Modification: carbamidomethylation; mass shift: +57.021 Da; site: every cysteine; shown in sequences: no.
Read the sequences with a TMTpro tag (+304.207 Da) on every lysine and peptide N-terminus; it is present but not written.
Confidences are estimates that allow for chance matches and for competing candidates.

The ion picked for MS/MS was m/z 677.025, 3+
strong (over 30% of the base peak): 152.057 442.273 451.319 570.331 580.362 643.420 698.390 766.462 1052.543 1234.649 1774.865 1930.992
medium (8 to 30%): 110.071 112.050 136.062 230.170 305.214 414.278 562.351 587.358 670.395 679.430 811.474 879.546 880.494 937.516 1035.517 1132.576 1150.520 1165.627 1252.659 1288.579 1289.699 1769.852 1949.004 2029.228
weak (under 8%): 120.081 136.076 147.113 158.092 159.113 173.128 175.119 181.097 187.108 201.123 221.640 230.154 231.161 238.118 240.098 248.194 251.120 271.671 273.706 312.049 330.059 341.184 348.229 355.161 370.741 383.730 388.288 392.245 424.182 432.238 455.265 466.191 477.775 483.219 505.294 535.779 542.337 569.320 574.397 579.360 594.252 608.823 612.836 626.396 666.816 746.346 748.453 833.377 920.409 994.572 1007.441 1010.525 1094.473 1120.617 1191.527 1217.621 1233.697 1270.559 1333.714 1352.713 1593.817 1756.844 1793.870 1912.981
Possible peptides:
1. HQQLS(+79.97)GDLSVEK (0.99)
PTMs: phosphorylation on S5; Share of listed intensity explained: 52%; Bond coverage: 10 of 11; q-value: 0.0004; Measured neutral mass: 2028.053 Da; Residues whose order the peaks leave open: S5-G6
Fragment annotation: 1052.54 is b7-98; 698.39 is b3; 580.36 is y2; 451.32 is y1; 766.46 is y4; 570.33 is b2; 442.27 is b1; 679.43 is y3; 1150.52 is b7; 670.40 is a3; 1165.63 is b8-98; 305.21 is whole tag; 937.52 is b6-98; 562.35 is y2-18; 811.47 is b4; 880.49 is b5-98; 110.07 is immonium H; 879.55 is y5; 414.28 is a1; 1252.66 is b9-98; 159.11 is internal SV-28; 748.45 is y4-18; 1120.62 is y8-98; 542.34 is a2; 201.12 is internal LS; 173.13 is internal LS-28; 666.82 is b9-18^2; 994.57 is y6; 221.64 is b1^2; 187.11 is internal SV; 341.18 is b3-17^2; 1233.70 is y9-98

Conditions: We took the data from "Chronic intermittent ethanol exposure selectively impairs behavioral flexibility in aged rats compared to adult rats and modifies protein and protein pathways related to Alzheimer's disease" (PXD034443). Sample organism: Rattus norvegicus. Proteolysis: trypsin. MS/MS acquired on Q Exactive HF.